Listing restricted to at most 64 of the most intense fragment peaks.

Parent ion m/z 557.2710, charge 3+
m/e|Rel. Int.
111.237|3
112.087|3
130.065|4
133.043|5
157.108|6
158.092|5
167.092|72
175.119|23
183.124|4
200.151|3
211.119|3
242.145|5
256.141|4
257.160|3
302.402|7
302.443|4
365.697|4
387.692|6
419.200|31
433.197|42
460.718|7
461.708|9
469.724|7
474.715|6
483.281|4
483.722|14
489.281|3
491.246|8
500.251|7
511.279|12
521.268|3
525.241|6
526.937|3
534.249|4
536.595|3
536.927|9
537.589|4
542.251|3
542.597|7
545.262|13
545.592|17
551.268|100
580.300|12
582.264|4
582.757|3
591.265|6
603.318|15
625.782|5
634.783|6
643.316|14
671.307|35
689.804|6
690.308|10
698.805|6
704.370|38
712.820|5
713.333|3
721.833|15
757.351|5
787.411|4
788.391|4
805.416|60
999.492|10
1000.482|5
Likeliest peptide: RAPWC(+57.02)H(+57.02)TTNSQVR [good, 90%]
PTMs: carbamidomethylation on C5 and carbamidomethylation on H6
Molecular formula: C69H108N26O21S
Theoretical neutral mass: 1668.7903 Da
Error: +0.5 ppm
Cleavages seen: 11 of 12
Protein: Plasminogen (PLG, P00747)
Protein positions: 331-343
Measured neutral mass: 1668.791 Da
Residues the ladder does not order: P3-W4
Identified fragments:
R-NH3 immonium 112.09
C(cam) immonium 133.04
y1-H2O 157.11
y1-NH3 158.09
y1 175.12
a2 200.15
b2-NH3 211.12
b4++ 256.14
y2-NH3 257.16
b6++ 433.20
b7-H2O++ 474.72
a4 483.28
b7++ 483.72
y4 489.28
y8-H2O++ 491.25
y8++ 500.25
b4 511.28
b8-H2O++ 525.24
b8++ 534.25
prec-H2O+++ 551.27
b9-H2O++ 582.26
b9-NH3++ 582.76
b9++ 591.27
y5 603.32
b10-H2O++ 625.78
b10++ 634.78
a5 643.32
b5 671.31
b11-H2O++ 689.80
b11-H2O++ isotope 690.31
b11++ 698.81
y6 704.37
y11-H2O++ 712.82
y11++ 721.83
y12++ 757.35
y7-H2O 787.41
y7-NH3 788.39
y7 805.42
y8 999.49

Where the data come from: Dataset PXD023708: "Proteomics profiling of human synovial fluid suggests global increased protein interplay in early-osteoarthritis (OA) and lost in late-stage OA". The biological material was derived from Homo sapiens. The sample: material: synovial fluid; clinical group: knee osteoarthritis. Protease for the digest: trypsin. The spectra come from Q Exactive HF-X, and fragmentation was by HCD.